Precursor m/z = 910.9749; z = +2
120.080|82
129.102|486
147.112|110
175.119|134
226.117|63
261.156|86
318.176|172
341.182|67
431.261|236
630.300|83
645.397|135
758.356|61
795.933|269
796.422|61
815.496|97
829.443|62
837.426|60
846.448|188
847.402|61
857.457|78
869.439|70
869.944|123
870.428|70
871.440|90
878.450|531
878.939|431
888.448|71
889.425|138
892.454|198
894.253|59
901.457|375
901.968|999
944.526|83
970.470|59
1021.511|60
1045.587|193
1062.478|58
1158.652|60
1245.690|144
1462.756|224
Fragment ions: {"147.112": "y1", "261.156": "y2", "318.176": "y3", "431.261": "y4", "645.397": "y6", "815.496": "y8", "944.526": "y9", "1045.587": "y10", "1158.652": "y11", "1245.690": "y12", "1462.756": "y14", "795.933": "y15^2+", "846.448": "y16^2+", "129.102": "y1-18", "341.182": "b3-18", "758.356": "b7-18", "630.300": "b12-18^2+", "901.968": "p-18^2+"}
Proposed peptide: ETKGC[+57.0215]SITEAVTILGNK
Reliability: confident, 99%
Mods: carbamidomethylation on C5 | Molecular formula: C76H133N21O28S | Theoretical neutral mass: 1819.9350 Da | Measured neutral mass: 1819.935 Da | Order not fixed by the main ion series: G4-C5, A10-V11, T12-I13

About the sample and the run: Sample details: run type: standard. Fragmentation | HCD. The peptides are synthetic standards.